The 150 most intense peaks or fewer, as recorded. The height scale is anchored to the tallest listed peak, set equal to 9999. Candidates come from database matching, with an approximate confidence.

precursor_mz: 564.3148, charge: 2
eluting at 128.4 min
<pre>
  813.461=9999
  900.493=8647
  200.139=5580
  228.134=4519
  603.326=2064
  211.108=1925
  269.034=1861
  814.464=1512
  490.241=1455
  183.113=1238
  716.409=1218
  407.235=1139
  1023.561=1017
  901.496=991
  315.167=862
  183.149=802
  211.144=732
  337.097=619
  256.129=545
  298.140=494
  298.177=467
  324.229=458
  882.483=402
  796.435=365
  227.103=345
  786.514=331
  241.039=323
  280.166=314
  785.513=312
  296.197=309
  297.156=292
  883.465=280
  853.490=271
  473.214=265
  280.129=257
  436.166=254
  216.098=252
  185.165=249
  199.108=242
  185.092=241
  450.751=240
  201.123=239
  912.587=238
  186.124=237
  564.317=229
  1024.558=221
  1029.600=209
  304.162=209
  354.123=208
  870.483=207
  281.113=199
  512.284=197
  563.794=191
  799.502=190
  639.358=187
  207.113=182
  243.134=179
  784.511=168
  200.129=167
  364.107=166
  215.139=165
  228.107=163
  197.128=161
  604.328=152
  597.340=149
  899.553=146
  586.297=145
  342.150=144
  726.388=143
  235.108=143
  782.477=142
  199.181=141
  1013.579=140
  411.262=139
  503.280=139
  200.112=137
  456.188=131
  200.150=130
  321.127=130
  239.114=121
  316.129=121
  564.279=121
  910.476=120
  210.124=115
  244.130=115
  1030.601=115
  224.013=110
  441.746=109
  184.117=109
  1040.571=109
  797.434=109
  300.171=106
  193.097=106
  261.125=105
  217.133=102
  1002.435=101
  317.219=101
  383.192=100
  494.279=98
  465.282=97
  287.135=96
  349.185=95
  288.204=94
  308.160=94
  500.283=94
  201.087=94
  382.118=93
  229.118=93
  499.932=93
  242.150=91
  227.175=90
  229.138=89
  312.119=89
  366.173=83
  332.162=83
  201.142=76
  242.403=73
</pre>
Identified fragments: 304.16 (y2+ +ER), 490.24 (y3+ +W), 603.33 (y4+ +L), 716.41 (y5+ +L), 813.46 (y6+ +P), 407.24 (y6++), 900.49 (y7+ +S), 450.75 (y7++), 1013.58 (y8+ +L), 228.13 (b2+ +NL), 315.17 (b3+ +S), 287.14 (y2-NH3+), 473.21 (y3-NH3+), 586.30 (y4-NH3+), 796.44 (y6-NH3+), 882.48 (y7-H2O+), 883.47 (y7-NH3+), 441.75 (y7-H2O++), 210.12 (b2-H2O+), 211.11 (b2-NH3+), 297.16 (b3-H2O+), 298.14 (b3-NH3+), 200.14 (a2+), 564.32 (prec++), 183.11 (internal-LS-H2O), 183.15 (internal-PL-CO), 185.09 (internal-SP), 199.18 (internal-LL-CO), 201.12 (internal-LS), 211.14 (internal-PL), 227.18 (internal-LL), 280.17 (internal-LSP-H2O), 298.18 (internal-LSP), 300.17 (internal-LW), 316.13 (internal-WE), 324.23 (internal-PLL), 411.26 (internal-LSPL), 184.12 (internal-LS-H2O isotope), 229.14 (b2+ isotope), 604.33 (y4+ isotope), 797.43 (y6-NH3+ isotope), 814.46 (y6+ isotope), 901.50 (y7+ isotope)
Interpretation: NLSPLLWER
Reliability: 99%
Alternative assignments: n/a
Theoretical neutral mass: 1126.6135 Da | Explained intensity: 76% | Bond coverage: 7 of 8 | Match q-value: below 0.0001 | From protein: Glycogen phosphorylase family protein (CT1596, Q8KC30) | Protein's organism: Chlorobaculum tepidum | Measured neutral mass: 1126.615 Da

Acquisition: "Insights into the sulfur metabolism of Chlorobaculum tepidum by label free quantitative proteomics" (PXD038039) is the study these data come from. Sample species: Chlorobaculum tepidum TLS. The sample: material: whole cell lysate; time: 20 hours post incubation. Proteins were subjected to digestion with trypsin. Precursors were fragmented using HCD.